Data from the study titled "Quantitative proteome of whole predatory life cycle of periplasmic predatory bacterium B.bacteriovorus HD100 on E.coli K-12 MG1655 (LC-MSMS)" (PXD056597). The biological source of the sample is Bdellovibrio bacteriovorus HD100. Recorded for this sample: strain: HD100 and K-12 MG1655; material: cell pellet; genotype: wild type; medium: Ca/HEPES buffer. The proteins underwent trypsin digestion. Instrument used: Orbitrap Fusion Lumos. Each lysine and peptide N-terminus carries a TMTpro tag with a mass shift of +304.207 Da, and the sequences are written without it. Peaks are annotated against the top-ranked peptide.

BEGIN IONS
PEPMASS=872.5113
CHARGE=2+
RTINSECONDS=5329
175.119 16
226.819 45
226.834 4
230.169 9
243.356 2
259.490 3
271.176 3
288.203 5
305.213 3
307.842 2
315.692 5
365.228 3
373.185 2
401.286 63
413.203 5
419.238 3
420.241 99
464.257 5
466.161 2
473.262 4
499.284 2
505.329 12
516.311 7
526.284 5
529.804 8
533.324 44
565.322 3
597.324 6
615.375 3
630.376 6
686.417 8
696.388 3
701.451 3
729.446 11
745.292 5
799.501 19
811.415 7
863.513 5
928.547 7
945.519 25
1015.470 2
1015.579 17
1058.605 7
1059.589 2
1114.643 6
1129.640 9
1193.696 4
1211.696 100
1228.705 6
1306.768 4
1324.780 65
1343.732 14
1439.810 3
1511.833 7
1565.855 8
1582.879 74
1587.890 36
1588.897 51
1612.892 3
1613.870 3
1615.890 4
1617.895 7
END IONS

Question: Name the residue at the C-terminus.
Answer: R, that is, arginine.

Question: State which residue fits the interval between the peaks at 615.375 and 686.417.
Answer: With a residue mass of 71.037, alanine (A) matches the gap of 71.042.

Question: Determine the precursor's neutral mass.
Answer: Take the m/z, subtract 1.00728, multiply what remains by 2, and you get 1743.008 Da.

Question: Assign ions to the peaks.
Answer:
mz,ion
175.12,y1
271.18,y2-NH3
288.20,y2
305.21,tag ion
401.29,y3
413.20,internal PVSE
420.24,b1
499.28,y4-NH3
505.33,a2
516.31,y4
526.28,internal PVSEI
533.32,b2
597.32,internal PVSEIA
615.38,y5
630.38,b3
686.42,y6
701.45,a4
729.45,b4
799.50,y7
863.51,precursor-H2O^2
928.55,y8
945.52,b6
1015.58,y9
1058.61,b7
1114.64,y10
1129.64,b8
1193.70,y11-H2O
1211.70,y11
1228.71,b9
1306.77,y12-H2O
1324.78,y12
1343.73,b10

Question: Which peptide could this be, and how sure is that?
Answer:
- DIPVSEIAVDLIR: 99%

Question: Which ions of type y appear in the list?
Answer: y1, y2, y3, y4, y5, y6, y7, y8, y9, y10, y11 and y12.

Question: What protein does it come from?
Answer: protein-secreting ATPase (Bd1596, Q6MMN0), residues 66 to 78.

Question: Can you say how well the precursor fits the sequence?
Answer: Compared with the calculated m/z (872.5124), the error amounts to -1.3 ppm.

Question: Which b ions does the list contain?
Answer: b1, b2, b3, b4, b6, b7, b8, b9 and b10.